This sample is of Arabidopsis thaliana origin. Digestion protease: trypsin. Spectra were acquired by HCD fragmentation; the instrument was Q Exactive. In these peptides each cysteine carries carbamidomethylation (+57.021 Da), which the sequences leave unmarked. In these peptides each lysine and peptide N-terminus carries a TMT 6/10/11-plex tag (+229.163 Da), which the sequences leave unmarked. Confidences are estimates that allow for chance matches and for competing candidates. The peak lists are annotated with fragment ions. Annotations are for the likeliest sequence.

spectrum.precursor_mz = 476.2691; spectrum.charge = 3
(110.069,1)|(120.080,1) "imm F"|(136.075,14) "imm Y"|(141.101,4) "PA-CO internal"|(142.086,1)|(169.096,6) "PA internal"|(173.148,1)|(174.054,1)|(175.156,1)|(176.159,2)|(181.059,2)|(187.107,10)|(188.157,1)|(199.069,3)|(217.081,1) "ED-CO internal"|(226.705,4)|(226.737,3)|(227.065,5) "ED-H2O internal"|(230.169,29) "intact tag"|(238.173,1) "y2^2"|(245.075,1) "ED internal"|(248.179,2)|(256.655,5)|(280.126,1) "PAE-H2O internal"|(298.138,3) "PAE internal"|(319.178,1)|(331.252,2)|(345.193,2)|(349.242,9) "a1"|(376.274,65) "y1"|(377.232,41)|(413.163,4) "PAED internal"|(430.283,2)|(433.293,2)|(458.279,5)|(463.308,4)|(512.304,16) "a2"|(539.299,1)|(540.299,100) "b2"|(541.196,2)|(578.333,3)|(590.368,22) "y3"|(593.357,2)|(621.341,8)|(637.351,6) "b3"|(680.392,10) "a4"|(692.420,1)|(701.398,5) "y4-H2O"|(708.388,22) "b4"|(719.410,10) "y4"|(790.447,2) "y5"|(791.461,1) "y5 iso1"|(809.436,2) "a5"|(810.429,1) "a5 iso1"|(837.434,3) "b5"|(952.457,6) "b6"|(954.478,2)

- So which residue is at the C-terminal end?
  K = lysine.

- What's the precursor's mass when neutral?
  1425.785 Da. Working: subtract the proton mass 1.00728 from the m/z, then multiply by 3.

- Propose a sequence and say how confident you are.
  FYPAEDVK
Reliability: 99%
Next best: none close

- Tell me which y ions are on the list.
  y1, y2, y3, y4 and y5.

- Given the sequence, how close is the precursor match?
  theoretical_mz=476.2709; error=-3.8 ppm.

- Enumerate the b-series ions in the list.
  b2, b3, b4, b5 and b6.

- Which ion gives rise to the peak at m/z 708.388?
  It is b4 at m/z 708.388: the first 4 residues (FYPA), charge 1+.